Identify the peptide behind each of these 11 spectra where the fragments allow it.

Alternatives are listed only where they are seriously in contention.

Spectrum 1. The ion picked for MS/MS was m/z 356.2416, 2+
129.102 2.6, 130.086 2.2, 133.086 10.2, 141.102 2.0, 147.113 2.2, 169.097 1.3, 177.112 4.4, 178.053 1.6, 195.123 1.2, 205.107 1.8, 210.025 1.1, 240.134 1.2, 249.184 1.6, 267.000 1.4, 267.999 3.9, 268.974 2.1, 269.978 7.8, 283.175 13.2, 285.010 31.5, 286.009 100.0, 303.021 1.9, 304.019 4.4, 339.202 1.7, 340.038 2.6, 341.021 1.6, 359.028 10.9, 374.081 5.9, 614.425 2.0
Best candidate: PAAVLLK [80%] or something unlisted [20%]
Interpreted peaks:
147.113: y1
614.425: y6
169.097: b2
240.134: b3
339.202: b4
129.102: y1-H2O
130.086: y1-NH3
141.102: a2

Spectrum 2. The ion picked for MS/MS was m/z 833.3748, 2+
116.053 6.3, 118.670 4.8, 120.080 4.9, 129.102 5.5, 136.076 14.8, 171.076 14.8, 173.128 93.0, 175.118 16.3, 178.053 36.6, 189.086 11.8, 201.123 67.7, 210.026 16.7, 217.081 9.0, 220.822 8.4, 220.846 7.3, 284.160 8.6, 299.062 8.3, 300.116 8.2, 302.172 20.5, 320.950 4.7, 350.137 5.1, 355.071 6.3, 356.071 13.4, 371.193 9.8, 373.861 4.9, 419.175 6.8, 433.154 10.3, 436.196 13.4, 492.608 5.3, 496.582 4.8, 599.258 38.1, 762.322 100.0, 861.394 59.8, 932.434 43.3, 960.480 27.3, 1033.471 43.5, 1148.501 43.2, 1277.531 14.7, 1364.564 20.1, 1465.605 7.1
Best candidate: no reliable match

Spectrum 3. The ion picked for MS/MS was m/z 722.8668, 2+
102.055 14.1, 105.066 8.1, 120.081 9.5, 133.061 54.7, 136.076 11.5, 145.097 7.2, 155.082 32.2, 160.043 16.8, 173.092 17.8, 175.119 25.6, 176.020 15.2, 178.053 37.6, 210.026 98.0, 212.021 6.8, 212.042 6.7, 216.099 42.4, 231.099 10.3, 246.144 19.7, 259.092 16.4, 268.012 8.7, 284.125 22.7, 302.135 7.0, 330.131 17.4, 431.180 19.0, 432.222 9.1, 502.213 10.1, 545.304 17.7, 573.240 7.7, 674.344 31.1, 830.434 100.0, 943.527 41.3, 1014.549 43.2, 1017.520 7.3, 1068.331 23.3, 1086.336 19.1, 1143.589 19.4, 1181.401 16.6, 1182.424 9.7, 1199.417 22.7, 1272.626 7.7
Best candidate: ATEEAIK(fo)ELQER [90%]
Mods: formylation on K7
Cleavages seen: 9 of 11
Residues whose order the peaks leave open: A1-T2, Q10-E11
Interpreted peaks:
175.119: y1
432.222: y3
545.304: y4
674.344: y5
830.434: y6
943.527: y7
1014.549: y8
1143.589: y9
1272.626: y10
173.092: b2
302.135: b3
431.180: b4
502.213: b5
155.082: b2-H2O
284.125: b3-H2O
145.097: a2
231.099: TE internal
259.092: EE internal
330.131: EEA internal
102.055: immonium E

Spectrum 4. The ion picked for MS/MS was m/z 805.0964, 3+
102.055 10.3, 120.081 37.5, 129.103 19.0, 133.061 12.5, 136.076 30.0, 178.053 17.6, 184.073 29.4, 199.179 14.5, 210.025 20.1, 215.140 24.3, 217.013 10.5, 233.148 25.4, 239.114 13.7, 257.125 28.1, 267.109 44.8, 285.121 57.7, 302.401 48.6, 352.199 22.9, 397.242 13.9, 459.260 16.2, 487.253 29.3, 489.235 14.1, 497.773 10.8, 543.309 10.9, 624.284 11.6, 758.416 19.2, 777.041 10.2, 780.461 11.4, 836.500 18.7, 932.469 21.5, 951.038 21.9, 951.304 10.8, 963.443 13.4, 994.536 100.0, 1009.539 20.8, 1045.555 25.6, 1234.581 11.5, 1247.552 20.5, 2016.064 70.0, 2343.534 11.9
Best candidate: no peptide assigned

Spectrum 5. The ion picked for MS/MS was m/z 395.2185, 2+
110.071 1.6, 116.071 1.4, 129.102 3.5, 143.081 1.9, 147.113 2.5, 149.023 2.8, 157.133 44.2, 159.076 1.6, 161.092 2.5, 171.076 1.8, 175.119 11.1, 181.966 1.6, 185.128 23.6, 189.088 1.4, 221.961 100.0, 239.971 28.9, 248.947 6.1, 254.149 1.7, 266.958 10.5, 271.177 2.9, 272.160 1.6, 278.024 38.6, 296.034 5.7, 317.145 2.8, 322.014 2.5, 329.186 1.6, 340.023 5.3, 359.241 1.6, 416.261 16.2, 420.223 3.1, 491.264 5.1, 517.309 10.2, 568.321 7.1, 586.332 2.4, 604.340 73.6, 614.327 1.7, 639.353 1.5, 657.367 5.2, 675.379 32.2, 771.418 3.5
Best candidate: QGIAC(pam)VK [50%] or something unlisted [50%]
Interpreted peaks:
147.113: y1
420.223: y3
491.264: y4
604.340: y5
129.102: y1-H2O
271.177: a3

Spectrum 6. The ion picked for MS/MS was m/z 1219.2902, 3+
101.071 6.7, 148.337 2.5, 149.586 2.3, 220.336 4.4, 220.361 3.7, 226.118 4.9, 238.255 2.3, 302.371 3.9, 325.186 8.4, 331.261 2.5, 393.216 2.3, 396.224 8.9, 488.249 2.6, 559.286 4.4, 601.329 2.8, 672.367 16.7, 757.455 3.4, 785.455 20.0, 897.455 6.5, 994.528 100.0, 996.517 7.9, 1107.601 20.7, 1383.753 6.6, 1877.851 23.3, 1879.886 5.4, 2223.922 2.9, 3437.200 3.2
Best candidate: no reliable match

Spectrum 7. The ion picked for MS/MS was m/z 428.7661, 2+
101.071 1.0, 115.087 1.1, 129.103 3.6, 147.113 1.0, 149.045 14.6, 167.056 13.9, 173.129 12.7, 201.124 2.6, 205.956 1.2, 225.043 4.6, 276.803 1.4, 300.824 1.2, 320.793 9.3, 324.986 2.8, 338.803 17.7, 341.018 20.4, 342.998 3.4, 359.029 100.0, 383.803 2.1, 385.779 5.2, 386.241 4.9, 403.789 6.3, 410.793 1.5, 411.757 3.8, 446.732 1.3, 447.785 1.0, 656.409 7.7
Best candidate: TVAAKPAAK [50%] or something unlisted [50%]
Interpreted peaks:
147.113: y1
386.241: y4
656.409: y7
201.124: b2
129.103: y1-H2O
173.129: a2

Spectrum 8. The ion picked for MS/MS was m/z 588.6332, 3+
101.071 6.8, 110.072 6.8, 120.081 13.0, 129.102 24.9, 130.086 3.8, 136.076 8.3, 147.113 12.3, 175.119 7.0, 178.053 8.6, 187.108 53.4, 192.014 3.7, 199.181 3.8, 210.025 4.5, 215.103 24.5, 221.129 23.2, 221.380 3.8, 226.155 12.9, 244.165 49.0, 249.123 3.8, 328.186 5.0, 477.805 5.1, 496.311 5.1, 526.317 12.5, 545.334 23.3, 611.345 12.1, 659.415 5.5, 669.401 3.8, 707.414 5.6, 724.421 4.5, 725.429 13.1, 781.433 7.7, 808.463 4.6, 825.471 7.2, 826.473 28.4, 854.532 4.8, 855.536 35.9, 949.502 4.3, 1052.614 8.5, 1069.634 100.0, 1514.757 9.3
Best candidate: unknown

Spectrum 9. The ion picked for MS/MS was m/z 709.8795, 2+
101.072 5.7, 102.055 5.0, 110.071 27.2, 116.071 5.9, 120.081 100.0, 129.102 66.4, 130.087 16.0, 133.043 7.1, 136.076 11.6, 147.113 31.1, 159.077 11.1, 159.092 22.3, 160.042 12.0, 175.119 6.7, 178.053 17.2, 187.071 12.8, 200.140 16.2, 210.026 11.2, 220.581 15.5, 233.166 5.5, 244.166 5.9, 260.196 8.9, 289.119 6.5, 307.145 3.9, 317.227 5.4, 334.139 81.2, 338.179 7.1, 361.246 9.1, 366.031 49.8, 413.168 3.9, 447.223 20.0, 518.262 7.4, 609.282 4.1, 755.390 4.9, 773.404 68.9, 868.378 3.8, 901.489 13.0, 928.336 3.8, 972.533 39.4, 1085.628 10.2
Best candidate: DAFLAKPDAETLK [99%]
Mods: none
Cleavages seen: 8 of 12
Residues whose order the peaks leave open: D1-A2, P7-E10
Interpreted peaks:
147.113: y1
260.196: y2
361.246: y3
773.404: y7
901.489: y8
972.533: y9
1085.628: y10
187.071: b2
334.139: b3
447.223: b4
518.262: b5
129.102: y1-H2O
130.087: y1-NH3
755.390: y7-H2O
159.077: a2
200.140: AK internal
413.168: PDAE internal
102.055: immonium E
120.081: immonium F

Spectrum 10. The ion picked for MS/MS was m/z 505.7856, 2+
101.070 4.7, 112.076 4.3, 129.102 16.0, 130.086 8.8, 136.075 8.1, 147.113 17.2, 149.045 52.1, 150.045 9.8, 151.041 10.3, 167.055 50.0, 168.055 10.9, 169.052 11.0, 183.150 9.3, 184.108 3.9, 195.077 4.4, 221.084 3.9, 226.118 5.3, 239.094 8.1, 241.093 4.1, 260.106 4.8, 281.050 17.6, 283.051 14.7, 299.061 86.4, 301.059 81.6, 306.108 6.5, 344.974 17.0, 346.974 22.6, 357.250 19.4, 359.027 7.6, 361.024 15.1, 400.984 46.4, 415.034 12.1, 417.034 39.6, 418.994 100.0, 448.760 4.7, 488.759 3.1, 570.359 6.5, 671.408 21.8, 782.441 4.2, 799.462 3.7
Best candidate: NPQTGK(fo)PIK [40%] or something unlisted [60%]
Interpreted peaks:
147.113: y1
357.250: y3
570.359: y5
671.408: y6
799.462: y7
448.760: y8++
129.102: y1-H2O
130.086: y1-NH3
782.441: y7-NH3
195.077: b2-NH3
184.108: a2
101.070: immonium Q

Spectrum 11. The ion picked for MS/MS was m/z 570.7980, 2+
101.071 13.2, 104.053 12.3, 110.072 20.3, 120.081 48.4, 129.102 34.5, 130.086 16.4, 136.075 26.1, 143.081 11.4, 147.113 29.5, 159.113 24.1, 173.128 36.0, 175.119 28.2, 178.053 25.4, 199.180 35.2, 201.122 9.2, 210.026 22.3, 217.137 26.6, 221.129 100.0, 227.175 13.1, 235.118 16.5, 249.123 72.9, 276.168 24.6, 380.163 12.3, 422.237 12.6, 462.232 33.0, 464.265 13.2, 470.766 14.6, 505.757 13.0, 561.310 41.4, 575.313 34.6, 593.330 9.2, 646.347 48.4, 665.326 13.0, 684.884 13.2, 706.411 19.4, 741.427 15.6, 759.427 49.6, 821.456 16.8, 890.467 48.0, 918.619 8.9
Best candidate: TFMLALGETR at M+2 [90%]
Mods: none
Cleavages seen: 7 of 9
Residues whose order the peaks leave open: T1-F2, G7-E8
Interpreted peaks:
175.119: y1
276.168: y2
462.232: y4
575.313: y5
646.347: y6
759.427: y7
890.467: y8
249.123: b2
380.163: b3
741.427: y7-H2O
221.129: a2
104.053: immonium M
120.081: immonium F

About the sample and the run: Protease for the digest: trypsin. MS/MS acquired on Orbitrap Fusion. These are deconvoluted peaks, so an ion of higher charge, the precursor included, can appear at its 1+ m/z.